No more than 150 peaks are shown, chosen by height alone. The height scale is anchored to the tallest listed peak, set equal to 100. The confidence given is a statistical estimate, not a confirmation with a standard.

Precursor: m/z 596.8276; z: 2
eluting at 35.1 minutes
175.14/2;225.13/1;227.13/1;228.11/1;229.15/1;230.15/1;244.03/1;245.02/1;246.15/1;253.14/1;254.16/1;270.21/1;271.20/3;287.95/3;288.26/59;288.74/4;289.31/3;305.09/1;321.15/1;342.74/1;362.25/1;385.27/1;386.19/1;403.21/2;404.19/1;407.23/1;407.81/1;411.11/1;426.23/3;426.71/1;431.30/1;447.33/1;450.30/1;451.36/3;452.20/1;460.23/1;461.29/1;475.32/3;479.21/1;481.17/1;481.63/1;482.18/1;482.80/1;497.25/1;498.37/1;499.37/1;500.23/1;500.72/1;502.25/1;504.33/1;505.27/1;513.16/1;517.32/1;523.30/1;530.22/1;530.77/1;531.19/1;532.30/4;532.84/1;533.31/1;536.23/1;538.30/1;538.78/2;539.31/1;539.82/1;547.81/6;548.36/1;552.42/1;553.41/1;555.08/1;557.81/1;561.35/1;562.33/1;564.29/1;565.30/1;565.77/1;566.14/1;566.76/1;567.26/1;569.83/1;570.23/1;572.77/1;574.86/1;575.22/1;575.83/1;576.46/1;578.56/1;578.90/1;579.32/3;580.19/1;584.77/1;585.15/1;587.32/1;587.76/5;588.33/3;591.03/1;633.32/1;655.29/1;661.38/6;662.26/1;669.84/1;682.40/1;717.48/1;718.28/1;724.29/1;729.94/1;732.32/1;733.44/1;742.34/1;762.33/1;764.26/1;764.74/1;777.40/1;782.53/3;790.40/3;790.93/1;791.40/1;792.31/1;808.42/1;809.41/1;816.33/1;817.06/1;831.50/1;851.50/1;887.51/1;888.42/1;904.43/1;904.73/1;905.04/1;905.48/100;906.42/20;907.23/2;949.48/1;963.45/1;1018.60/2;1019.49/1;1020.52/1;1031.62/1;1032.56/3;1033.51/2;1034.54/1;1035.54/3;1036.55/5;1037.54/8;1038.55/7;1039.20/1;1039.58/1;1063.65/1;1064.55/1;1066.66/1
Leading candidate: [+304.2071]-GLGEEDIR (confident, 99%)
Chemical formula: C44[13C]7H86N12[15N]2O18; Calculated mass: 1191.6420 Da; Error: -1.1 ppm; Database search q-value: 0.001; Protein match: Atypical kinase COQ8B, mitochondrial (COQ8B, Q96D53); Species: Homo sapiens
Peaks accounted for: y1 = 175.14; y2 = 288.26; y3 = 403.21; b2 = 475.32; b5 = 790.40; b6 = 905.48; b7 = 1018.60; y2-17 = 271.20; precursor-18^2 = 587.76; y3 isotope = 404.19; b6 isotope = 906.42; b7 isotope = 1019.49

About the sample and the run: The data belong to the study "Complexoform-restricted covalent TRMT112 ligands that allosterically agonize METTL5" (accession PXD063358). Organism: Homo sapiens. Recorded for this sample: strain: Ramos; material: cells; extract: streptavidin enrichment of probe-labelled proteins (protein-directed ABPP); method: TMT multiplex, MS3, Orbitrap; multiplexed conditions: DMSO or competitors FWG-1A, FWG-1B, FWG-2A, FWG-2B (50 µM, 3 h) followed by alkyne probes FWG-3A, FWG-3B, FWG-4A, FWG-4B (10 µM, 1 h); fraction: 03. The protein sample was treated with trypsin for digestion. The data were collected using CID fragmentation. Fragment tolerance: 0.5 m/z.